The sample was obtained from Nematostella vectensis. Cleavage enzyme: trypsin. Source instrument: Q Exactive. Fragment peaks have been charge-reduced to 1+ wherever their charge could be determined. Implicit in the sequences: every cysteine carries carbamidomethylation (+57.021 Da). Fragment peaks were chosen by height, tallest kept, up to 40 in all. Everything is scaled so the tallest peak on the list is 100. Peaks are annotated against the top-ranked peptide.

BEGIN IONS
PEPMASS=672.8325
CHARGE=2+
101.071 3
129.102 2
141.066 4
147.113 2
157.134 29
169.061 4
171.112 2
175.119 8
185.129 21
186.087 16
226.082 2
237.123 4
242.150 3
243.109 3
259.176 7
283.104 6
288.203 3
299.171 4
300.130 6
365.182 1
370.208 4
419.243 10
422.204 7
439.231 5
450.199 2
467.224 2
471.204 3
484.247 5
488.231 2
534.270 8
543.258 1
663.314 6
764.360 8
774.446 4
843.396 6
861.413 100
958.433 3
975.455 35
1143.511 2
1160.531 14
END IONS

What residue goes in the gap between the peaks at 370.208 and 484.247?
Observed 114.039, residue mass 114.043, matched to asparagine (N).

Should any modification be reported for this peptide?
The answer is no.

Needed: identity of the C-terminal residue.
R, arginine.

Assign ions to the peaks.
861.413  y7
975.455  y8
157.134  a2
185.129  b2
186.087  int(GQ)
1160.531  y10
419.243  y3
175.119  y1
764.360  y6
534.270  y4
422.204  y7-H2O(2+)
300.130  int(GQN)
843.396  y7-H2O
663.314  y5
484.247  b5
299.171  int(LGQ)
370.208  b4
101.071  imm. Q
958.433  y8-NH3
288.203  y2
243.109  int(QN)
242.150  b3
467.224  b5-NH3
488.231  y8(2+)
171.112  int(LG)
1143.511  y10-NH3
543.258  y9-H2O(2+)

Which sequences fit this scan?
ALGQNPTEDMIR
Probability correct: 99%

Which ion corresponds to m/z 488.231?
mz=488.231; ion=y8(2+); description=the last 8 residues (NPTEDMIR), charge 2+